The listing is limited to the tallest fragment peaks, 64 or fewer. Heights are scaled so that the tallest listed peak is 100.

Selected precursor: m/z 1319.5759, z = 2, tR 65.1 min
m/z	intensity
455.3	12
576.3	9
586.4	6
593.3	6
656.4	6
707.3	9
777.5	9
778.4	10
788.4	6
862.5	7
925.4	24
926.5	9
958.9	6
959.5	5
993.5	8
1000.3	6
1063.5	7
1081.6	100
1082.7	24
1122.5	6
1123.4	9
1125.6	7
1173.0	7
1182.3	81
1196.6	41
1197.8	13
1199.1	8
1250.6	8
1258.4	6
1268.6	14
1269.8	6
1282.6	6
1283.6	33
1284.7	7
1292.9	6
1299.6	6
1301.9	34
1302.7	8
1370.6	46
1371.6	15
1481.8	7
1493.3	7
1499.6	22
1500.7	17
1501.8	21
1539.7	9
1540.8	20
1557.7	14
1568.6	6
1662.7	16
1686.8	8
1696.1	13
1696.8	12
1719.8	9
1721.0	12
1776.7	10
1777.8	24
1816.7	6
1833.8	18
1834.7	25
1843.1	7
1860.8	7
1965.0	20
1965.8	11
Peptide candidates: {"QFPVMAMGGGYESSN(+0.98)GVFAMGESQR": "99%"}
Elemental formula: C112H168N30O38S3; Error: +2.8 ppm; Bonds covered: 15 of 24; Protein: G domain-containing protein (Tb08.26A17.870, Q57XB3); Residues: 220-244; Measured neutral mass: 2637.137 Da; Residues whose order the peaks leave open: Q1-F2, P3-A6, G16-V17, G21-R25
Matched peaks:
  576.3 y5
  707.3 y6
  778.4 y7
  925.4 y8
  1081.6 y10
  1196.6 y11
  1283.6 y12
  1370.6 y13
  1499.6 y14
  1662.7 y15
  1719.8 y16
  1776.7 y17
  1833.8 y18
  1965.0 y19
  1182.3 y23^2+
  862.5 b8
  1268.6 b12
  1557.7 b15
  1860.8 b18
  1063.5 y10-H2O
  1481.8 y14-H2O
  455.3 b4-NH3
  586.4 b5-NH3
  656.4 b6-H2O
  788.4 b7-NH3
  959.5 b10-NH3
  1122.5 b11-NH3
  1250.6 b12-H2O
  1539.7 b15-H2O
  1696.8 b17-NH3
  777.5 a7
  926.5 y8 M+1
  1082.7 y10 M+1
  1269.8 b12 M+1
  1284.7 y12 M+1
  1371.6 y13 M+1
  1500.7 y14 M+1

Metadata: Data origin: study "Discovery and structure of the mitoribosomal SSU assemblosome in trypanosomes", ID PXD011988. Source organism: Trypanosoma brucei brucei TREU927. Experimental condition: strain: TREU927; material: affinity-purified mitoribosomal small subunit assembly intermediate. Peptides were generated by digestion with trypsin. The experiment used LTQ Orbitrap Elite as its mass spectrometer. The fragment scans are low resolution (about ±0.5 m/z).